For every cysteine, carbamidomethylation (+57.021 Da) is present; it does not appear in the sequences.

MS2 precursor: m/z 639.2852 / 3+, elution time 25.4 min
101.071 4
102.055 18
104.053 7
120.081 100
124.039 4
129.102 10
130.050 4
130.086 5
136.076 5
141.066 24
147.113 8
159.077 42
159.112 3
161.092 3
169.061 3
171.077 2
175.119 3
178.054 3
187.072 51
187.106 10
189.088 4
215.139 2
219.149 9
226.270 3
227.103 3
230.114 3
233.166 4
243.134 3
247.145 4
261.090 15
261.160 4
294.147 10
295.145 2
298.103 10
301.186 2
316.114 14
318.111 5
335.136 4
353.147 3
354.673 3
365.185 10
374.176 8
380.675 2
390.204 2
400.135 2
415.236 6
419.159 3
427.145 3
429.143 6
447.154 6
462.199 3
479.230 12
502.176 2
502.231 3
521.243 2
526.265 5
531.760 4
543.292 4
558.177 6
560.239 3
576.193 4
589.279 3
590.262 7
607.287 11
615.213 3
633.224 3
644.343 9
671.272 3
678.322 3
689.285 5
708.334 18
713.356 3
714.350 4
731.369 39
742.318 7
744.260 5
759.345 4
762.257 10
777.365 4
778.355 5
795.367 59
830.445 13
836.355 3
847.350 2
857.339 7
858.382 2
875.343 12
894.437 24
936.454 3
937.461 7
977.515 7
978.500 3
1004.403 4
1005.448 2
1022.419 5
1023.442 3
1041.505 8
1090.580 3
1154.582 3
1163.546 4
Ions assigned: 147.113: y1, 294.147: y2, 365.185: y3, 479.230: y4, 607.287: y5, 708.334: y6, 354.673: y6++, 795.367: y7, 894.437: y8, 1041.505: y9, 1154.582: y10, 187.072: b2, 316.114: b3, 502.176: b5, 633.224: b6, 762.257: b7, 875.343: b8, 1022.419: b9, 129.102: y1-H2O, 130.086: y1-NH3, 301.186: y3-CH4SO, 462.199: y4-NH3, 543.292: y5-CH4SO, 590.262: y5-NH3, 731.369: y7-CH4SO, 777.365: y7-H2O, 169.061: b2-H2O, 298.103: b3-H2O, 615.213: b6-H2O, 744.260: b7-H2O, 857.339: b8-H2O, 1004.403: b9-H2O, 159.077: a2, 847.350: a8, 159.112: VS-CO internal, 161.092: ST-CO internal, 171.077: ST-H2O internal, 187.106: VS internal, 189.088: ST internal, 215.139: EL-CO internal, 219.149: FV-CO internal, 230.114: TQ internal, 233.166: LF-CO internal, 243.134: EL internal, 247.145: FV internal, 261.090: EM internal, 261.160: LF internal, 318.111: GEM internal, 374.176: MEL internal, 390.204: ELF internal, 447.154: EGEM internal, 521.243: MELF internal, 101.071: immonium Q, 102.055: immonium E, 104.053: immonium M, 120.081: immonium F
Leading candidate: GEEGEMELFVSTQNAM[Oxidation]K (near certain)
Mods: oxidation on M16; Elemental formula: C79H126N20O31S2; Monoisotopic mass: 1914.8339 Da; Bond coverage: 14 of 16; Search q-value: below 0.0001

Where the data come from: The proteins were cleaved with trypsin. Measured on Orbitrap Exploris 480.